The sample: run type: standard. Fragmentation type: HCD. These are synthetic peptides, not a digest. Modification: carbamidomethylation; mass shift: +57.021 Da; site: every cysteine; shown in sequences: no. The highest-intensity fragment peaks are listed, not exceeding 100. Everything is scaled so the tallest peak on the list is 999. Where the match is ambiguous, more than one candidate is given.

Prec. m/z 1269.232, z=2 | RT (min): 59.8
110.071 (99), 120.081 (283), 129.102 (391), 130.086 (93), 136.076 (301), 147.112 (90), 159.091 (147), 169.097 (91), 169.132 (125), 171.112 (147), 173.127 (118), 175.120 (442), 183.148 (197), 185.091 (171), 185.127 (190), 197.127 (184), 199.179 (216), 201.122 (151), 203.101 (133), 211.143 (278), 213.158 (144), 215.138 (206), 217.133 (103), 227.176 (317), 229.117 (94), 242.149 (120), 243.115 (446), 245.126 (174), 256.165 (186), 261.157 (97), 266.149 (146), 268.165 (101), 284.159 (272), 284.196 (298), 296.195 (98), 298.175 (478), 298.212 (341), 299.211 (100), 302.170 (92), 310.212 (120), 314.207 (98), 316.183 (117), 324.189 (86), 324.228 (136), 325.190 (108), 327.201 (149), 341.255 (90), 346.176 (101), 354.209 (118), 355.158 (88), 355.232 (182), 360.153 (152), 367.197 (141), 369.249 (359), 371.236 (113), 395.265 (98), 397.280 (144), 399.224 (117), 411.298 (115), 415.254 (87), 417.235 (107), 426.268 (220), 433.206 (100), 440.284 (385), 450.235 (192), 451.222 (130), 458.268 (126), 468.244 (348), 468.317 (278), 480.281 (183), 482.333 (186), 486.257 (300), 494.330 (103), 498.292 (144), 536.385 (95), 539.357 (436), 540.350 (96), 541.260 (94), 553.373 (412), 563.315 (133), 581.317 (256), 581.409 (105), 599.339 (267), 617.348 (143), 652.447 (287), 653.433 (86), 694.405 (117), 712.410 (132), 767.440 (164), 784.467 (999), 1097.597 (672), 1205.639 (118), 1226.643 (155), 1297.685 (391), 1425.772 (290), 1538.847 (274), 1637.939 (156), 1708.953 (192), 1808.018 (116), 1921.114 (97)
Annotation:
| m/z | ion |
|---|---|
| 175.120 | y1 |
| 371.236 | y3 |
| 458.268 | y4 |
| 784.467 | y7 |
| 1097.597 | y10 |
| 1226.643 | y11 |
| 1297.685 | y12 |
| 1425.772 | y13 |
| 1538.847 | y14 |
| 1637.939 | y15 |
| 1708.953 | y16 |
| 1808.018 | y17 |
| 1921.114 | y18 |
| 203.101 | b2 |
| 316.183 | b3 |
| 417.235 | b4 |
| 617.348 | b6 |
| 354.209 | y3-17 |
| 767.440 | y7-17 |
| 185.091 | b2-18 |
| 298.175 | b3-18 |
| 399.224 | b4-18 |
| 486.257 | b5-18 |
| 599.339 | b6-18 |
| 712.410 | b7-18 |
| 266.149 | VSP-18 internal |
| 284.159 | VSP internal |
| 284.196 | IVA internal |
| 296.195 | SII-18 internal |
| 302.170 | LTS internal |
| 314.207 | SII internal |
| 327.201 | NLV internal |
| 341.255 | VIK internal |
| 397.280 | IIVA internal |
| 415.254 | LTSI internal |
| 541.260 | PTDNL internal |
Rank 1: TTLTSIIVAVIKAEPTDNLVSPVR, 99%
PTMs: none
Chemical formula: C113H197N29O36
Matched intensity: 40%
Observed mass: 2536.449 Da
Residues whose order the peaks leave open: S5-I6, P15-D17, N18-V20, P22-V23